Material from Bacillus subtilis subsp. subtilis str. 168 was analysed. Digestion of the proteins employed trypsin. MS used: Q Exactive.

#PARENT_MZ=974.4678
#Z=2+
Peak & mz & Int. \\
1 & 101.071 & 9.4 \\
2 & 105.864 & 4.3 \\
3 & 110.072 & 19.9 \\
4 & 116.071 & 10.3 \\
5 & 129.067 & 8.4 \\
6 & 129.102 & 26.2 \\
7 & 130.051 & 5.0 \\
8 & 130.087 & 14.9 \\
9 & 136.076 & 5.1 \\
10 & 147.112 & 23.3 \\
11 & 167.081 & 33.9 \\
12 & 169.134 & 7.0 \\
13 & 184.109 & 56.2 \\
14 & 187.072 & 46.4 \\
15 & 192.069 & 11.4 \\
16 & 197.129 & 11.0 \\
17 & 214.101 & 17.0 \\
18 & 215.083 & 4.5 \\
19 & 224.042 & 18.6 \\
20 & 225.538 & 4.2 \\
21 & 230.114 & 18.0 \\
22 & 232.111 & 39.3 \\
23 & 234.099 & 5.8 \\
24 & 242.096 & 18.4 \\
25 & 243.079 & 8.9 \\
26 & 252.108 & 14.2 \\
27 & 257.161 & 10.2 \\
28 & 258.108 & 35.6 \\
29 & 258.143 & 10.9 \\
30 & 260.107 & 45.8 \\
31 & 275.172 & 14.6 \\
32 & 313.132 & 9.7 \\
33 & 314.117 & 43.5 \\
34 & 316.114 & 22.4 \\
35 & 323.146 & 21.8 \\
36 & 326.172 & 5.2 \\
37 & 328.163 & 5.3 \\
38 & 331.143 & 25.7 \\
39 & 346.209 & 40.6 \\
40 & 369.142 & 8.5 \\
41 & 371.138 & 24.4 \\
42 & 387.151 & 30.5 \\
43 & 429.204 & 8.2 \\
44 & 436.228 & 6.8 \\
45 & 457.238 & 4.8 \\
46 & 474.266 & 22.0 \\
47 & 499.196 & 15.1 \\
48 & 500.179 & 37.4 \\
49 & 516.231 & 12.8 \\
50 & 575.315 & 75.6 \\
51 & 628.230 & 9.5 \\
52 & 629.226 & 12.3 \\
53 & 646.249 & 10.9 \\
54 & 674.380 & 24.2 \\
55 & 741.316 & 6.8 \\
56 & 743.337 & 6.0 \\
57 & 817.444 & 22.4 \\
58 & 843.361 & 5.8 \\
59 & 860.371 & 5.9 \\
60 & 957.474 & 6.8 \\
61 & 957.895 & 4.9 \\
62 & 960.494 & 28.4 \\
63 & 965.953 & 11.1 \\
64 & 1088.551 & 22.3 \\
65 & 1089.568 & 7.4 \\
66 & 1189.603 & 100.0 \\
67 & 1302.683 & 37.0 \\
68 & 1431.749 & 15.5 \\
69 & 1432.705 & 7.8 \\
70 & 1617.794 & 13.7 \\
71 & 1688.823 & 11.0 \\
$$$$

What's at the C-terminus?
K = lysine.

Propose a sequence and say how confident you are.
QMAGEEITQE[Methyl]E[Methyl]VTQAQK [0.90]

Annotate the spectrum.
a(1): 101.071
internal-AG: 129.067
y(1)-H2O: 129.102
y(1)-NH3: 130.087
y(1): 147.112
internal-GE: 187.072
internal-TQ: 230.114
a(2): 232.111
b(2)-H2O: 242.096
b(2)-NH3: 243.079
y(2)-H2O: 257.161
internal-AGE: 258.108
y(2)-NH3: 258.143
b(2): 260.107
y(2): 275.172
b(3)-H2O: 313.132
b(3)-NH3: 314.117
internal-GEE: 316.114
internal-QAQ: 328.163
b(3): 331.143
y(3): 346.209
b(4)-NH3: 371.138
internal-AGEE: 387.151
y(4)-NH3: 457.238
y(4): 474.266
b(5)-H2O: 499.196
b(5)-NH3: 500.179
internal-TQE[Methyl]E[Methyl]: 516.231
y(5): 575.315
b(6)-H2O: 628.230
b(6)-NH3: 629.226
b(6): 646.249
y(6): 674.380
b(7)-H2O: 741.316
y(7): 817.444
b(8)-NH3: 843.361
b(8): 860.371
y(8): 960.494
p-NH3++: 965.953
y(9): 1088.551
y(10): 1189.603
y(11): 1302.683
y(12): 1431.749
y(14): 1617.794
y(15): 1688.823

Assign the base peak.
Ion y(10) is the peak at m/z 1189.603: the last 10 residues (TQEEVTQAQK), charge 1+.

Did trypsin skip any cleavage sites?
None.

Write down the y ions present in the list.
y1, y2, y3, y4, y5, y6, y7, y8, y9, y10, y11, y12, y14 and y15.

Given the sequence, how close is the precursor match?
With a calculated m/z of 974.4700, the error comes to -2.3 ppm.